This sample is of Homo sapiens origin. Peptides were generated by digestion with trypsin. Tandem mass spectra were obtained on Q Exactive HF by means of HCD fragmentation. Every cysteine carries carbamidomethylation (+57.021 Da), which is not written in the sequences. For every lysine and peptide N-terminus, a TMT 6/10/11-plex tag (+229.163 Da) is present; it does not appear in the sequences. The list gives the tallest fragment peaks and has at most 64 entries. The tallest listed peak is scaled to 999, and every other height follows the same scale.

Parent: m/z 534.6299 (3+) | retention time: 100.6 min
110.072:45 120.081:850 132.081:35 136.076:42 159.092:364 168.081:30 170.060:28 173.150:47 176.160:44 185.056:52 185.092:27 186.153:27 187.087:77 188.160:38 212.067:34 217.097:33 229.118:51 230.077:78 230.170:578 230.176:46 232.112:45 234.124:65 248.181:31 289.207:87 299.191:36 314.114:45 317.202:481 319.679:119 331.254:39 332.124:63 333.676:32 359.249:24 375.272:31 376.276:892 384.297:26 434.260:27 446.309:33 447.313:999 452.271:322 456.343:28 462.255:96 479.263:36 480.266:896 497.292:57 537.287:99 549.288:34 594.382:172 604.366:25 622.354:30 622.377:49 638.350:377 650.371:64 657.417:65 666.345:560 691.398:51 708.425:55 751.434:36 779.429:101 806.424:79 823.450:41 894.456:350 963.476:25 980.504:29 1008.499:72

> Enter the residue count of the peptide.
9 residues.

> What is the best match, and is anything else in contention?
SYWLDNFAK (99%)

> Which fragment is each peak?
120.08 -> Imm-F; 136.08 -> Imm-Y; 159.09 -> Imm-W; 229.12 -> internal LD; 230.08 -> internal DN; 230.17 -> cleaved tag; 289.21 -> a1; 317.20 -> b1; 359.25 -> y1-NH3; 376.28 -> y1; 447.31 -> y2; 452.27 -> a2; 462.26 -> b2-H2O; 480.27 -> b2; 594.38 -> y3; 638.35 -> a3; 666.35 -> b3; 691.40 -> y4-NH3; 708.43 -> y4; 751.43 -> a4; 779.43 -> b4; 806.42 -> y5-NH3; 823.45 -> y5; 894.46 -> b5; 980.50 -> a6; 1008.50 -> b6

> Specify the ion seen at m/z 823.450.
The signal at m/z 823.450 corresponds to y5, namely the last 5 residues (DNFAK), charge 1+.

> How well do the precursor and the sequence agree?
theoretical_mz=534.6291; error=+1.5 ppm.